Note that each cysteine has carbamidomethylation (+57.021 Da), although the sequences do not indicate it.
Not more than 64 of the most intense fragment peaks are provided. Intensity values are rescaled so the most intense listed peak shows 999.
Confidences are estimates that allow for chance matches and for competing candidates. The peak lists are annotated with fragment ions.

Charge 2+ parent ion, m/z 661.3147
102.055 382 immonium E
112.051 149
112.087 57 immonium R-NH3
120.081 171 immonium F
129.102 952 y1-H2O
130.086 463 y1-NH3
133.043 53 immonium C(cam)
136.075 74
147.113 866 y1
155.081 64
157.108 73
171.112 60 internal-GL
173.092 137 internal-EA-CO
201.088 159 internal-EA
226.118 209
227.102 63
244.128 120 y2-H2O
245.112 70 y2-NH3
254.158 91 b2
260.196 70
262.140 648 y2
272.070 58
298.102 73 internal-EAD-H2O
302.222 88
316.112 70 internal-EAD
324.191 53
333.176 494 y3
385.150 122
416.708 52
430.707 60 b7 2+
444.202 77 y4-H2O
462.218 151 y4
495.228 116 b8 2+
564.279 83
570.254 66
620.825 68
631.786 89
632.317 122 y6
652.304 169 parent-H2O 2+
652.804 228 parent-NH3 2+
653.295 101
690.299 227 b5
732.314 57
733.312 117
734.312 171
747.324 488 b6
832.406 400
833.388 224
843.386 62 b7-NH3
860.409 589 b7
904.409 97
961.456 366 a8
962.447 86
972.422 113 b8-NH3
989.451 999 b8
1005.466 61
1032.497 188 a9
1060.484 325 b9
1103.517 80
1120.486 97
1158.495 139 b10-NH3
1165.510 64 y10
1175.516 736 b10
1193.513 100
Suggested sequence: RPCFEGLEADK (99%)
Modifications: only the fixed ones | Formula: C56H88N16O19S | Share of listed intensity explained: 77% | Neutral mass: 1320.615 Da

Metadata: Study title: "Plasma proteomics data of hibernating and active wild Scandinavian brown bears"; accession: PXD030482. Derived from Ursus arctos arctos. Sample details: material: blood plasma (EDTA); extract: 50K MWCO filter permeate. The enzyme used for digestion was trypsin. MS/MS on Q Exactive HF, fragmentation by HCD.